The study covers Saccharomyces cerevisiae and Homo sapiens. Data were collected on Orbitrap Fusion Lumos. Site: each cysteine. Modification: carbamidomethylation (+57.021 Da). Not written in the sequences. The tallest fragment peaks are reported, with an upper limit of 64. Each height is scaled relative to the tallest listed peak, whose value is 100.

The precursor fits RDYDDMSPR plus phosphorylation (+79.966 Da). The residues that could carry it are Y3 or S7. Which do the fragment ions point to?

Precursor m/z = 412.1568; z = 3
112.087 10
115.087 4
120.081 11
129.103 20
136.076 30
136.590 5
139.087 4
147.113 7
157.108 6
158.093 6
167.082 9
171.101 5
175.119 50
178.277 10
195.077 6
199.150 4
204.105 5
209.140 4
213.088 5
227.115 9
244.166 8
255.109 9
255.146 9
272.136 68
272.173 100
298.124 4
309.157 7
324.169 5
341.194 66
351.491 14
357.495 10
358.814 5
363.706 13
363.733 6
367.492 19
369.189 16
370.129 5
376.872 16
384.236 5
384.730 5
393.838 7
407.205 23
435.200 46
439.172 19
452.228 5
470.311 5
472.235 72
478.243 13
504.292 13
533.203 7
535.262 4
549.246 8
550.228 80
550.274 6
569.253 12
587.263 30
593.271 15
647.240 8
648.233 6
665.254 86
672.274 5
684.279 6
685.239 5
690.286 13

The modification is on S7: RDYDDMS(+79.97)PR. Putting the modification on S7 matches b3 at 435.200, b4 at 550.228 and b5 at 665.254; putting it on Y3 does not.

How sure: 0.99
Assigned peaks: imm(R-NH3) 112.09 | imm(Y) 136.08 | y2^2 136.59 | y1-H2O 157.11 | y1-NH3 158.09 | y3-H3PO4^2 171.10 | y1 175.12 | b2-NH3 255.11 | y2-NH3 255.15 | b2 272.14 | y2 272.17 | y3-H3PO4 341.19 | a3 407.21 | b3 435.20 | y3 439.17 | y4-H3PO4 472.24 | b4-NH3 533.20 | b4 550.23 | y5-H3PO4 587.26 | b5-H2O 647.24 | b5-NH3 648.23 | b5 665.25 | y5 685.24